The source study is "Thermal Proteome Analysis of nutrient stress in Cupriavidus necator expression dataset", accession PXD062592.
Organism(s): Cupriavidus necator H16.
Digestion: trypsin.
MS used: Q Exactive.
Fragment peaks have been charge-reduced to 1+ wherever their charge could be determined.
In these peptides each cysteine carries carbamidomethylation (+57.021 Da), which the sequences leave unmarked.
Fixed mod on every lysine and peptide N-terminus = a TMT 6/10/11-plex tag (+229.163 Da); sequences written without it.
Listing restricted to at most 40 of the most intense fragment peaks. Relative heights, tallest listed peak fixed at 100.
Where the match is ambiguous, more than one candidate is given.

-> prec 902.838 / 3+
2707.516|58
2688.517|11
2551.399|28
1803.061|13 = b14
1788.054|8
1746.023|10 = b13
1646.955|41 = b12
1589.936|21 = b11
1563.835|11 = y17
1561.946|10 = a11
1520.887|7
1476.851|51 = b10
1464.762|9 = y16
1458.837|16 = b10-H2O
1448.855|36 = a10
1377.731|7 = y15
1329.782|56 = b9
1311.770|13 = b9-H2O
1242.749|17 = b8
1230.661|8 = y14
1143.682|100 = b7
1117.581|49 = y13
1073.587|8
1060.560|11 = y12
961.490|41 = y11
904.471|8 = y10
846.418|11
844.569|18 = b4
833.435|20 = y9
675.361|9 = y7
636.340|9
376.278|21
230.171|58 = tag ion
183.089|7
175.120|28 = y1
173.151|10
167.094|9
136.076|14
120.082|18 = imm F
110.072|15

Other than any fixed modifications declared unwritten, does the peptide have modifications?
No, none.

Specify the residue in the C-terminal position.
R (arginine).

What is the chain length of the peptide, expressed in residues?
A total of 24 residues.

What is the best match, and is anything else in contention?
SGLKPSDVSFIGVGASAGAVAAMR
Estimated probability: 99%
Alternatives: none close

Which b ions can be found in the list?
b4, b7, b8, b9, b10, b11, b12, b13 and b14.